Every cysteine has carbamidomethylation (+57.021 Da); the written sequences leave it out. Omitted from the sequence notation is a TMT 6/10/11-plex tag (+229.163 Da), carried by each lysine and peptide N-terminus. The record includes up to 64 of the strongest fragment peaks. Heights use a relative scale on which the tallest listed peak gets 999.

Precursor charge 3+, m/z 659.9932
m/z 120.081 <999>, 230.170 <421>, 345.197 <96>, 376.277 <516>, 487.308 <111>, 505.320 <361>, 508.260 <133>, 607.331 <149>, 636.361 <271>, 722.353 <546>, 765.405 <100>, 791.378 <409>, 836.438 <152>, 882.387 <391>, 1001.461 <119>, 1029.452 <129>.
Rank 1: DYVDCFLAEMEK, confident, 99%
Mods: only the fixed ones; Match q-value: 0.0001; Protein match: Cyp2j25 protein (cyp2p6, Q803J0); Location: 270-281; Neutral mass: 1976.958 Da; Residues the ladder does not order: none
Assigned peaks:
120.081: imm F
230.170: cleaved tag
345.197: b1
376.277: y1
487.308: y2-H2O
505.320: y2
508.260: b2
607.331: b3
636.361: y3
722.353: b4
765.405: y4
836.438: y5
882.387: b5
1001.461: a6
1029.452: b6

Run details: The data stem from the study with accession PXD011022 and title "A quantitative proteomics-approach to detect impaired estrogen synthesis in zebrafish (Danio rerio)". Sample species: Danio rerio. Sample conditions: material: liver; time: 21 days exposure. Protease: trypsin. The experiment used Q Exactive as its mass spectrometer.